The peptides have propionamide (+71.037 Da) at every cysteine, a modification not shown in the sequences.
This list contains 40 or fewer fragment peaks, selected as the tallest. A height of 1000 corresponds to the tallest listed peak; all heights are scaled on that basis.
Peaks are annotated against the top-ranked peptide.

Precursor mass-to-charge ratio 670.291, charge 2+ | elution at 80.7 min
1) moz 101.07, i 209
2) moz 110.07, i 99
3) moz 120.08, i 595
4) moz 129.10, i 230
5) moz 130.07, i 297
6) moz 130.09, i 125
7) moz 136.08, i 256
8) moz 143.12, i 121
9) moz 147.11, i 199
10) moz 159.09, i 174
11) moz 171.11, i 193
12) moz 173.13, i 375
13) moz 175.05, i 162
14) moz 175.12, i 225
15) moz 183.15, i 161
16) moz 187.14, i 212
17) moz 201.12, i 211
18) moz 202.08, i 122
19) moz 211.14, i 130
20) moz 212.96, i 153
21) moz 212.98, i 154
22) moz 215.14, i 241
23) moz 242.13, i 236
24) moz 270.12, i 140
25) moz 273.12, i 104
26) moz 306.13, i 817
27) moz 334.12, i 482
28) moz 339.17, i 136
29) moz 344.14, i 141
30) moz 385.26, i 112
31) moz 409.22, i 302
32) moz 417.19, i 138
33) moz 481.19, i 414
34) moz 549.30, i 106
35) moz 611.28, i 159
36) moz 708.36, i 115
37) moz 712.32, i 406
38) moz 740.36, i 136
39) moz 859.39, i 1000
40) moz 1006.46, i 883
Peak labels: 120.08 [Imm-F], 159.09 [Imm-W], 175.12 [y1], 270.12 [b2-CH4SO], 306.13 [a2], 334.12 [b2], 409.22 [y3], 417.19 [b3-CH4SO], 481.19 [b3], 611.28 [y5], 712.32 [y6], 859.39 [y7], 1006.46 [y8]
Match: M(ox)WFFTSDFSR 99%
Modified residues: oxidation on M1; Elemental formula: C63H82N14O17S; Theoretical neutral mass: 1338.5703 Da; Share of listed intensity explained: 55%; Backbone bonds with an ion: 6 of 9; Organism: Bos taurus; Stretches of unproven order: M1-W2, S6-D7, F8-S9

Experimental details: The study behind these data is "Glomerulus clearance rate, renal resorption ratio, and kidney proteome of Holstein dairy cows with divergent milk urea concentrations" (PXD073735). The sample was obtained from Bos taurus. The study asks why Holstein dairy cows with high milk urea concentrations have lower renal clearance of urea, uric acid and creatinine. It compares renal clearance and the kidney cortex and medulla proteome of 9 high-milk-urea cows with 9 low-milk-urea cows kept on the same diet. Experimental condition: strain: German Holstein; material: kidney cortex and medulla; medium: total mixed ration, 15% crude protein. Digestion was done with trypsin. Data acquired on Q Exactive HF.